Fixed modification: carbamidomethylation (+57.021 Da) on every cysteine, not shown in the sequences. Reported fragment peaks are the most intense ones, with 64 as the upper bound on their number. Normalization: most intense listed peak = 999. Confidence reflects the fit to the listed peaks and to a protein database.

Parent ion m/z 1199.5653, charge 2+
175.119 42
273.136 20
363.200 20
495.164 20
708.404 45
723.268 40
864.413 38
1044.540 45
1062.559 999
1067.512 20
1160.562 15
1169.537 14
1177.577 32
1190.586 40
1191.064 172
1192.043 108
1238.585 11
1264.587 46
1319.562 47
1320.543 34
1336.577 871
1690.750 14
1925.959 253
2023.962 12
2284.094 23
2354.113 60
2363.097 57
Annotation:
175.119	y1 +R
363.200	y3 +ST
708.404	y6 +FVV
1062.559	y10
1177.577	y11 +D
1925.959	y18
2284.094	y21 +WGD
723.268	b6
1336.577	b12
1690.750	b16
1044.540	y10-H2O
1160.562	y11-NH3
2023.962	y19-NH3
1319.562	b12-NH3
273.136	a2
1191.064	parent-NH3++
Likeliest peptide: NWGDVETLGNLDPAGEFVVSTR plus a sodium ion in place of a proton (+21.982 Da), site not determined
ID confidence: weak, 40%
Lower-ranked matches: something unlisted [weak, 60%]

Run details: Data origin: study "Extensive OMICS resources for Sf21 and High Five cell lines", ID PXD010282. Species in the dataset: Spodoptera frugiperda and Trichoplusia ni. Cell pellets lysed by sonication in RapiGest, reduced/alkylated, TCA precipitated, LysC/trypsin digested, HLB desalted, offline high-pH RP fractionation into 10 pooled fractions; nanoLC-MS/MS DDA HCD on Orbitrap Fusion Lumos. Experimental condition: strain: High Five; material: cells; extract: tryptic peptides, high pH reversed-phase prefractionated; method: MaxQuant Andromeda peak list, HCD FTMS. The proteins underwent trypsin digestion. The software merged each recognised isotope cluster into one peak at charge 1.